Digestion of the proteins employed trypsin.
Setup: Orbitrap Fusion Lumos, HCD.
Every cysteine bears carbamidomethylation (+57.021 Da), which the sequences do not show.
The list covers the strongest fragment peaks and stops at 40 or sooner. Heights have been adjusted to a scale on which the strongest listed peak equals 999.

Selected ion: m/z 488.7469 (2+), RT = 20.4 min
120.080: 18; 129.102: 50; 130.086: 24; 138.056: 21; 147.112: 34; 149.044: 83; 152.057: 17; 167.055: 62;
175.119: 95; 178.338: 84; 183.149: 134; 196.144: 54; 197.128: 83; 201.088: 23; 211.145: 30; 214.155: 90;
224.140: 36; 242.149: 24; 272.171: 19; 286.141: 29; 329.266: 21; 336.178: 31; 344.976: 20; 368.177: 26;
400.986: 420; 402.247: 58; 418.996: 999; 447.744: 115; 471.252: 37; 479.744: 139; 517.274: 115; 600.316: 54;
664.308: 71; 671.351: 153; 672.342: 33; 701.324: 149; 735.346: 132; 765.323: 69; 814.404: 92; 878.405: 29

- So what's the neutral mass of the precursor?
  With 1.00728 as the proton mass, (m/z − 1.00728) × 2 = 975.479 Da.

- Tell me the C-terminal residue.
  Arginine [R].

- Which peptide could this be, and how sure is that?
  QLAM[Oxidation]DNIR (prob. 99%)

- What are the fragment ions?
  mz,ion
175.119,y1
214.155,a2
224.140,b2-H2O
242.149,b2
336.178,y6-CH4SO++
368.177,y6++
402.247,y3
479.744,precursor-H2O++
517.274,y4
664.308,y5
671.351,y6-CH4SO
735.346,y6

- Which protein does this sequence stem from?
  Phragmoplastin DRP1A (DRP1A, P42697), residues 380 to 387 (other genes whose proteins hold it: 1).